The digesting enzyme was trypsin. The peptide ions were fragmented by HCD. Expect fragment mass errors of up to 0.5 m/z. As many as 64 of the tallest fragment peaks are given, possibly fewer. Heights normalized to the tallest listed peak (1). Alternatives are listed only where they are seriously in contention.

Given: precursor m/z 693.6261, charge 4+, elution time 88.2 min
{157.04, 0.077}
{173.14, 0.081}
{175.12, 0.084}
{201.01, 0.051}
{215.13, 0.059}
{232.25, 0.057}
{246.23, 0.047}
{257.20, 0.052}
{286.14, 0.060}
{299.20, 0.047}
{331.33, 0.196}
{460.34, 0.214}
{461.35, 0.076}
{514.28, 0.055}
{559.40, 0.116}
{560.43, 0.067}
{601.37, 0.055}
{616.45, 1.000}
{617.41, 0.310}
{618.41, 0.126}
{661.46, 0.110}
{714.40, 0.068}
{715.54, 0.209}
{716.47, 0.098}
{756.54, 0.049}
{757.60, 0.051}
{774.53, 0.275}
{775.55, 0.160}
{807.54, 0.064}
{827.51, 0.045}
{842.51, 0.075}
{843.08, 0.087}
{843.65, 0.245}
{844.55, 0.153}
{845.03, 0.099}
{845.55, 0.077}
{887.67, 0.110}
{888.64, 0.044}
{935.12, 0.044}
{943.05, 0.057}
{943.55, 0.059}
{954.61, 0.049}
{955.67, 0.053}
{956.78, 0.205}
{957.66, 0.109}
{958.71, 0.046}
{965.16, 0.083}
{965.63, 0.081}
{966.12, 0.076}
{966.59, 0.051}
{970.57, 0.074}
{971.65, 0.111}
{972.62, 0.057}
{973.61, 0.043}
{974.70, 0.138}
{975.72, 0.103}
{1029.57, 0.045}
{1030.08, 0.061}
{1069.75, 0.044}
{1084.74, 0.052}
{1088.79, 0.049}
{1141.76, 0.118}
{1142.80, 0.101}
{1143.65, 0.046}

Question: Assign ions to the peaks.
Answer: 175.12: y1 +R | 232.25: y2 +G | 331.33: y3 +V | 460.34: y4 +E | 559.40: y5 +V | 616.45: y6 +G | 715.54: y7 +V | 843.65: y8 +Q | 971.65: y9 +Q | 1084.74: y10 +I | 1141.76: y11 +G | 843.08: y15^2 | 943.05: y17^2 +SI | 299.20: b3 +KGI | 514.28: b5 +QS | 661.46: b6 +F | 774.53: b7 +L | 887.67: b8 +L | 974.70: b9 +S | 965.16: b17^2 | 954.61: y9-NH3 | 756.54: b7-H2O | 757.60: b7-NH3 | 461.35: y4+i | 617.41: y6+i | 716.47: y7+i | 775.55: b7+i | 888.64: b8+i | 972.62: y9+i | 975.72: b9+i | 1142.80: y11+i

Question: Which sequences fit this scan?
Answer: KGIQSFLLSIYNEHGIQQVGVEVGR
ID confidence: 0.99

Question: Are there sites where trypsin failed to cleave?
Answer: The missed-cleavage count is 1, with no cut after K1.

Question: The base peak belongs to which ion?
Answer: The peak at m/z 616.45 comes from y6, that is, the last 6 residues (GVEVGR), charge 1+.

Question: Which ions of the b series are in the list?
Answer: b3, b5, b6, b7, b8, b9 and b17.